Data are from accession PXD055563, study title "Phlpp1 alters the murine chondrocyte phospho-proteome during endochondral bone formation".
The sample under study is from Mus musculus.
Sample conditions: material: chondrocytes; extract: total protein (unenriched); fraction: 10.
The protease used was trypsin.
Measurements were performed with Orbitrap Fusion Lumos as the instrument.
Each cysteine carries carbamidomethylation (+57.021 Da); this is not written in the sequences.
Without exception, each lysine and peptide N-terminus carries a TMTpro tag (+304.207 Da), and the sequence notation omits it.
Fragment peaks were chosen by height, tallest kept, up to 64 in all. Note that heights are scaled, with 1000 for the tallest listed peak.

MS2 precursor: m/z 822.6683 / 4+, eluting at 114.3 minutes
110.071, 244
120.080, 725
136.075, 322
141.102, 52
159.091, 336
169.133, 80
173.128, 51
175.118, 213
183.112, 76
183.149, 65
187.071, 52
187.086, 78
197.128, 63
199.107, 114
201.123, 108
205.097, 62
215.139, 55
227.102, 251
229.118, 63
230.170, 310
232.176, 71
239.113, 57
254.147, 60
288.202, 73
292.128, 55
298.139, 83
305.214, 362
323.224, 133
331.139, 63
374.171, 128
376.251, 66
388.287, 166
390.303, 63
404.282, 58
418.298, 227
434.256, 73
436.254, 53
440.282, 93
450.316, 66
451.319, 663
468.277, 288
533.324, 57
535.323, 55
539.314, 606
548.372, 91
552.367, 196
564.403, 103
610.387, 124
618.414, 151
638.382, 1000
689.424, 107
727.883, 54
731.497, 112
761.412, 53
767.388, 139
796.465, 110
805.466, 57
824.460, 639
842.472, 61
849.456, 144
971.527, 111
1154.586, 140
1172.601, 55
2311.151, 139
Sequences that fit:
* YAVWFGGSMLASTPEFYQVCHTK 75%
* YAVWFGGSM(+15.99)LASTPEFFQVCHTK 15%
Identified fragments (first sequence): 110.071 -> imm. H, 120.080 -> imm. F, 136.075 -> imm. Y, 159.091 -> imm. W, 199.107 -> TP internal, 205.097 -> FG internal, 227.102 -> PE internal, 239.113 -> HT internal, 292.128 -> YQ internal, 305.214 -> cleaved tag, 374.171 -> PEF internal, 440.282 -> a1, 451.319 -> y1, 468.277 -> b1, 539.314 -> b2, 552.367 -> y2, 610.387 -> a3, 638.382 -> b3, 689.424 -> y3, 796.465 -> a4, 824.460 -> b4, 849.456 -> y4, 971.527 -> b5, 1154.586 -> b8-18, 1172.601 -> b8